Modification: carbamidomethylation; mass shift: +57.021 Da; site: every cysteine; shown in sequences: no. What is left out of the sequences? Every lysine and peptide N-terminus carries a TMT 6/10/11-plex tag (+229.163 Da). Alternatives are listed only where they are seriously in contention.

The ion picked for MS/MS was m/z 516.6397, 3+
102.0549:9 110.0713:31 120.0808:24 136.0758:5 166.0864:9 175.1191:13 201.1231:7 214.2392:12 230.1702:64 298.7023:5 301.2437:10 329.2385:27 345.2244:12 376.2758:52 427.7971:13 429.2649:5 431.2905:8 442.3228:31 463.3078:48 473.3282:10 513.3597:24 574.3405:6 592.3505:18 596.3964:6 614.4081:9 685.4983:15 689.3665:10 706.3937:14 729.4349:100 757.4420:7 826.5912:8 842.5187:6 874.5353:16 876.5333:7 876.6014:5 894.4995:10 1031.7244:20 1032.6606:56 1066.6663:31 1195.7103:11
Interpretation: VIATDINESK [confident]
Elemental formula: C62[13C]8H120N14[15N]2O22
Theoretical neutral mass: 1546.8972 Da
Precursor mass error: +0.0 ppm
Matched intensity: 56%
Cleavages seen: 9 of 9
From protein: Dehydrogenase/reductase SDR family member 6 (BDH2, Q9BUT1)
Residues: 33-42
Order not fixed by the main ion series: none
Assigned peaks:
102.0549 → E immonium
230.1702 → tag ion
301.2437 → a1
329.2385 → b1
376.2758 → y1
442.3228 → b2
463.3078 → y2
513.3597 → b3
574.3405 → y3-H2O
592.3505 → y3
596.3964 → b4-H2O
614.4081 → b4
689.3665 → y4-NH3
706.3937 → y4
729.4349 → b5
842.5187 → b6

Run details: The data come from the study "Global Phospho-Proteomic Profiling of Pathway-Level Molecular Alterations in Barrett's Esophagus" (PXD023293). Sample organism: Homo sapiens. Sample conditions: material: esophageal biopsy; multiplexed: Barrett's esophagus, paired adjacent normal and non-Barrett's control biopsies. The protease here was trypsin. MS instrument: Q Exactive HF-X. Peaks come from MaxQuant's processed lists, in which most multiply charged fragments are given as 1+.